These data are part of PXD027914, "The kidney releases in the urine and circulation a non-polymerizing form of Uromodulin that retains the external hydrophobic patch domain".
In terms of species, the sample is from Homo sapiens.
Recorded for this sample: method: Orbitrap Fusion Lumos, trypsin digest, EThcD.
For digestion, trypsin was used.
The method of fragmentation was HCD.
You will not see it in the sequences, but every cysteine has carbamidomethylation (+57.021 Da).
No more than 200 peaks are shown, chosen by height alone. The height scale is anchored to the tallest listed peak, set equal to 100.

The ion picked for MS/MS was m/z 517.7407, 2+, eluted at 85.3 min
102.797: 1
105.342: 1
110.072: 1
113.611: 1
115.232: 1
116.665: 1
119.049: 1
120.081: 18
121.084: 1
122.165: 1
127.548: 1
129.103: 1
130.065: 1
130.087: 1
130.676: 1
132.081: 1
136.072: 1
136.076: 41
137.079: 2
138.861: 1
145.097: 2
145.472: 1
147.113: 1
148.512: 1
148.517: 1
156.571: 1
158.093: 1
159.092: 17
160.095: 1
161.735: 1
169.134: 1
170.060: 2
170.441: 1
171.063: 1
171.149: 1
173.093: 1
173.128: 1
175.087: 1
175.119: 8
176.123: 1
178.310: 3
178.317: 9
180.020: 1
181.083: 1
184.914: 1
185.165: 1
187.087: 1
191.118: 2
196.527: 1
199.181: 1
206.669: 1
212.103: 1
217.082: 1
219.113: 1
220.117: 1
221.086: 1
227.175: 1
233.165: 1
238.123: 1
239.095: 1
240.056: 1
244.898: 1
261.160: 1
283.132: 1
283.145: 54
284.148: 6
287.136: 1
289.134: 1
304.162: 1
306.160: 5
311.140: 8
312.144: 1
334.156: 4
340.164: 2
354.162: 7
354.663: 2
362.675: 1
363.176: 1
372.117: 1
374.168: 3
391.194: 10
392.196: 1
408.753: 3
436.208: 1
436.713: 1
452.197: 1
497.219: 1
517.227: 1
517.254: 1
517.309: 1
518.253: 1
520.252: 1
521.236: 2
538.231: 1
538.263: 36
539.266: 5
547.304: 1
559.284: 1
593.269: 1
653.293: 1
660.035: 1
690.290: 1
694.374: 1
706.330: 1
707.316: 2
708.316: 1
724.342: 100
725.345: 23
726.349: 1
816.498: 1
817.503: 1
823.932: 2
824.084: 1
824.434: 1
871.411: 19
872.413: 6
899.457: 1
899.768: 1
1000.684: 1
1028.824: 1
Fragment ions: 175.119: y1 | 304.162: y2 | 391.194: y3 | 538.263: y4 | 724.342: y5 | 362.675: y5++ | 871.411: y6 | 436.208: y6++ | 311.140: b2 | 497.219: b3 | 158.093: y1-NH3 | 287.136: y2-NH3 | 374.168: y3-NH3 | 520.252: y4-H2O | 521.236: y4-NH3 | 706.330: y5-H2O | 707.316: y5-NH3 | 354.162: y5-NH3++ | 283.145: a2 | 217.082: int. SE | 306.160: int. FW-CO | 334.156: int. FW | 120.081: Imm-F | 136.076: Imm-Y | 159.092: Imm-W | 121.084: Imm-F M+1 | 137.079: Imm-Y M+1 | 160.095: Imm-W M+1 | 176.123: y1 M+1 | 284.148: a2 M+1 | 312.144: b2 M+1 | 354.663: y5-NH3++ M+1 | 363.176: y5++ M+1 | 392.196: y3 M+1 | 436.713: y6++ M+1 | 539.266: y4 M+1 | 708.316: y5-NH3 M+1 | 725.345: y5 M+1 | 726.349: y5 M+2 | 872.413: y6 M+1
First choice: YFWFSER, probability 99%
Mods: none
Molecular formula: C52H63N11O12
Error: +1.0 ppm
Bond coverage: 6 of 6
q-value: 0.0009
Protein: Cholesteryl ester transfer protein (CETP, P11597)
Position in protein: 279-285
Organism: Homo sapiens
Measured neutral mass: 1033.467 Da
Cleavage: one end was not made by the enzyme